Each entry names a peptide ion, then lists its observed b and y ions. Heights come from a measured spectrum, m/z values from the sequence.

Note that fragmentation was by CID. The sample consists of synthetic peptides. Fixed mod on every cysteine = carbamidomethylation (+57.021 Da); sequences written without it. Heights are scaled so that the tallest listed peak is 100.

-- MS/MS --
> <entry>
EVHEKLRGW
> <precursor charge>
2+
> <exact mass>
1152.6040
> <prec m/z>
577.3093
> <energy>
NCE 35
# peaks
205.10[21] y(1)+
229.12[1] b(2)+
262.12[4] y(2)+
266.16[1] y(4)++
330.20[2] y(5)++
366.18[14] b(3)+
418.22[17] y(3)+
446.75[10] b(7)++
463.25[100] y(7)++
475.26[40] b(8)++
495.22[12] b(4)+
512.79[42] y(8)++
531.30[33] y(4)+
623.31[4] b(5)+
659.40[38] y(5)+
736.40[4] b(6)+
788.44[36] y(6)+
892.50[48] b(7)+
925.50[8] y(7)+
949.52[12] b(8)+

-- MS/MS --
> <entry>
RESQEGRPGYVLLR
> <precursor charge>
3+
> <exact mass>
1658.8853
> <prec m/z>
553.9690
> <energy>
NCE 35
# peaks
175.12[10] y(1)+
187.10[1] b(3)++
201.15[2] y(3)++
251.12[1] b(4)++
286.15[4] b(2)+
288.20[2] y(2)+
315.65[1] b(5)++
332.21[1] y(5)++
344.16[1] b(6)++
360.72[1] y(6)++
373.18[3] b(3)+
401.29[6] y(3)+
409.25[12] y(7)++
422.21[42] b(7)++
470.73[2] b(8)++
487.30[6] y(8)++
499.24[6] b(9)++
500.36[10] y(4)+
501.24[12] b(4)+
515.81[100] y(9)++
580.78[8] b(10)++
630.28[75] b(5)+
630.31[75] b(11)++
644.36[5] y(11)++
663.42[6] y(5)+
686.85[55] b(12)++
687.31[55] b(6)+
687.88[35] y(12)++
720.44[13] y(6)+
743.39[56] b(13)++
752.40[26] y(13)++
817.49[61] y(7)+
843.41[1] b(7)+
940.46[1] b(8)+
973.59[1] y(8)+
997.48[1] b(9)+
1030.62[1] y(9)+
1160.54[1] b(10)+
1259.61[1] b(11)+
1372.70[1] b(12)+
1374.75[1] y(12)+

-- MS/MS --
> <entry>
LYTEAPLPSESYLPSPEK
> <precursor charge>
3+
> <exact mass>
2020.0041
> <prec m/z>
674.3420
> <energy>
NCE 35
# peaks
276.16[1] y(2)+
277.15[5] b(2)+
279.15[6] y(5)++
335.69[5] y(6)++
373.21[14] y(3)+
378.20[1] b(3)+
417.22[3] y(7)++
460.24[11] y(4)+
460.74[11] y(8)++
507.24[2] b(4)+
525.26[3] y(9)++
557.29[100] y(5)+
568.78[1] y(10)++
578.28[4] b(5)+
617.30[34] y(11)++
670.38[1] y(6)+
757.89[6] y(14)++
788.42[6] b(7)+
833.44[16] y(7)+
872.94[6] y(16)++
885.47[1] b(8)+
920.47[12] y(8)+
954.47[3] y(17)++
972.50[1] b(9)+
1049.52[1] y(9)+
1101.55[1] b(10)+
1136.55[1] y(10)+
1188.58[1] b(11)+
1233.60[1] y(11)+
1351.64[1] b(12)+
1443.74[1] y(13)+
1464.73[1] b(13)+
1561.78[1] b(14)+

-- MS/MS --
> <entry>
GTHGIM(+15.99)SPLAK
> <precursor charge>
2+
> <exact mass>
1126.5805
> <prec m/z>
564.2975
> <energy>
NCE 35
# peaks
218.15[3] y(2)+
258.16[1] y(5)++
296.14[9] b(3)+
307.14[1] b(6)++
331.23[1] y(3)+
353.16[7] b(4)+
388.22[1] y(7)++
399.18[1] b(8)++
428.29[8] y(4)+
455.73[2] b(9)++
466.24[12] b(5)+
485.26[100] y(9)++
491.24[4] b(10)++
515.32[12] y(5)+
535.79[8] y(10)++
613.28[6] b(6)+
662.35[19] y(6)+
700.31[5] b(7)+
775.44[11] y(7)+
797.36[1] b(8)+
832.46[60] y(8)+
910.45[6] b(9)+
969.52[2] y(9)+
981.48[13] b(10)+

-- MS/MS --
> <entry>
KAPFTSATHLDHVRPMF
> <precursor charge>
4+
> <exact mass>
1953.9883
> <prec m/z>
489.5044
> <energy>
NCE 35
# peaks
149.10[1] b(3)++
166.09[11] y(1)+
200.14[7] b(2)+
222.63[1] b(4)++
273.16[3] b(5)++
275.64[1] y(4)++
297.13[2] y(2)+
297.19[2] b(3)+
301.15[1] y(7)+++
314.50[1] b(9)+++
316.67[2] b(6)++
325.18[3] y(5)++
352.19[2] b(7)++
352.19[2] b(10)+++
384.53[6] y(9)+++
390.54[1] b(11)+++
393.71[13] y(6)++
394.18[16] y(3)+
402.72[2] b(8)++
418.21[14] y(10)+++
436.22[19] b(12)+++
441.89[21] y(11)+++
444.26[27] b(4)+
451.22[3] y(7)++
469.25[5] b(13)+++
471.25[74] b(9)++
504.59[9] y(13)+++
507.76[13] y(8)++
521.28[7] b(14)+++
545.31[10] b(5)+
550.28[15] y(4)+
576.29[37] y(9)++
585.30[8] b(11)++
626.82[68] y(10)++
632.34[6] b(6)+
649.35[14] y(5)+
653.83[18] b(12)++
662.33[62] y(11)++
703.36[5] b(13)++
703.38[5] b(7)+
705.85[100] y(12)++
756.37[39] y(13)++
781.42[1] b(14)++
786.41[5] y(6)+
804.43[1] b(8)+
829.91[15] y(14)++
829.94[15] b(15)++
878.44[1] y(15)++
901.43[4] y(7)+
941.48[1] b(9)+
1014.52[2] y(8)+
1151.58[1] y(9)+
1169.59[1] b(11)+
1252.63[1] y(10)+

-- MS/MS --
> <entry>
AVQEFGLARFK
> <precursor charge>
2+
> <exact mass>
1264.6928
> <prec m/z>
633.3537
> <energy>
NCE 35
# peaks
294.18[11] y(2)+
299.17[14] b(3)+
346.22[1] y(6)++
419.75[6] y(7)++
428.21[17] b(4)+
450.28[21] y(3)+
484.27[3] y(8)++
486.77[5] b(9)++
521.32[42] y(4)+
548.30[64] y(9)++
560.30[2] b(10)++
575.28[7] b(5)+
597.84[19] y(10)++
634.40[1] y(5)+
691.42[100] y(6)+
745.39[5] b(7)+
816.43[3] b(8)+
838.49[83] y(7)+
967.54[47] y(8)+
972.53[22] b(9)+
1095.59[18] y(9)+
1119.59[11] b(10)+
1194.66[1] y(10)+

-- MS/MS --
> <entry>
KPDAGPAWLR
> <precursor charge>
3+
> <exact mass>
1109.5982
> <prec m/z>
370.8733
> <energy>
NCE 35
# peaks
144.61[1] y(2)++
171.09[1] b(3)++
175.12[8] y(1)+
206.61[1] b(4)++
226.15[1] b(2)+
235.12[2] b(5)++
237.64[30] y(3)++
273.16[1] y(4)++
283.65[45] b(6)++
288.20[32] y(2)+
319.17[56] b(7)++
321.69[26] y(5)++
341.18[2] b(3)+
350.20[3] y(6)++
385.72[1] y(7)++
412.21[25] b(8)++
412.22[25] b(4)+
443.23[1] y(8)++
469.24[51] b(5)+
474.28[100] y(3)+
491.76[4] y(9)++
545.32[22] y(4)+
566.29[1] b(6)+
637.33[20] b(7)+
642.37[2] y(5)+
699.39[1] y(6)+
770.43[1] y(7)+
823.41[1] b(8)+

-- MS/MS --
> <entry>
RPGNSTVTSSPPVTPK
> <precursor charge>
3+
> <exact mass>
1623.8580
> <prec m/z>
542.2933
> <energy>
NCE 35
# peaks
213.12[1] b(4)++
244.17[7] y(2)+
254.16[1] b(2)+
271.17[1] y(5)++
307.16[1] b(6)++
311.18[1] b(3)+
319.70[23] y(6)++
345.21[6] y(3)+
356.69[10] b(7)++
363.21[5] y(7)++
407.21[31] b(8)++
425.23[1] b(4)+
444.28[1] y(4)+
450.73[16] b(9)++
457.25[21] y(9)++
494.25[100] b(10)++
506.79[4] y(10)++
512.26[1] b(5)+
541.33[1] y(5)+
591.30[1] b(12)++
600.83[1] y(12)++
613.31[6] b(6)+
638.39[100] y(6)+
640.83[13] b(13)++
686.36[1] y(14)++
691.36[16] b(14)++
712.37[21] b(7)+
725.42[22] y(7)+
739.88[1] b(15)++
812.45[16] y(8)+
813.42[12] b(8)+
900.45[2] b(9)+
913.50[13] y(9)+
987.49[7] b(10)+
1012.57[1] y(10)+